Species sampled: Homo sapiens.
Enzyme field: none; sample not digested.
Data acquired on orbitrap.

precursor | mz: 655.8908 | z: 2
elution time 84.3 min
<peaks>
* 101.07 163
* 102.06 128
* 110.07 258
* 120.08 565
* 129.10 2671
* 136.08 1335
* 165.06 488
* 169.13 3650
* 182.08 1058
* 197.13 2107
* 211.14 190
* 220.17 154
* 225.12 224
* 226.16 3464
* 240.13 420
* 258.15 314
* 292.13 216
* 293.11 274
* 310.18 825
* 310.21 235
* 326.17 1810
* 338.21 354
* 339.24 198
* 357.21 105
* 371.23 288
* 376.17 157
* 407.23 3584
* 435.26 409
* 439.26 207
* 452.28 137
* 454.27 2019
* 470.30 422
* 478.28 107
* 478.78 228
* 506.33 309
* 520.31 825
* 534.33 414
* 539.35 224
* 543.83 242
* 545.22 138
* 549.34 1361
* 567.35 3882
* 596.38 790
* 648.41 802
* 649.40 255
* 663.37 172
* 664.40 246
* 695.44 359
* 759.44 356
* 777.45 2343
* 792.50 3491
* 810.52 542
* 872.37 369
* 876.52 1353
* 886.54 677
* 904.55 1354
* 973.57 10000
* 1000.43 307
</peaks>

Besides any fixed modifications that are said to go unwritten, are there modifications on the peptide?
Yes. The peptide carries the following: cyclisation to pyroglutamate on the N-terminus.

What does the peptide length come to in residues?
11 residues long.

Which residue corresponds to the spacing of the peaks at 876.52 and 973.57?
Delta = 97.05; match: proline (P) (residue mass 97.05).

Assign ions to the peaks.
182.08 is y1; 310.18 is y2; 407.23 is y3; 520.31 is y4; 648.41 is y5; 777.45 is y6; 876.52 is y7; 973.57 is y8; 543.83 is y9^2; 225.12 is b2; 338.21 is b3; 435.26 is b4; 534.33 is b5; 663.37 is b6; 904.55 is b8; 759.44 is y6-H2O; 478.28 is y8-H2O^2; 478.78 is y8-NH3^2; 886.54 is b8-H2O; 197.13 is a2; 310.21 is a3; 506.33 is a5; 211.14 is int(LP); 226.16 is int(PK); 240.13 is int(EK-H2O); 258.15 is int(EK); 326.17 is int(PVE); 339.24 is int(KLP); 357.21 is int(VEK); 371.23 is int(EKL); 439.26 is int(LPVE); 454.27 is int(PVEK); 470.30 is int(VEKL); 567.35 is int(PVEKL); 101.07 is Imm-Q; 102.06 is Imm-E; 136.08 is Imm-Y

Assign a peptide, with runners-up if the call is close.
1. (pyro)-QLLPVEKLPKY	very strong, 99%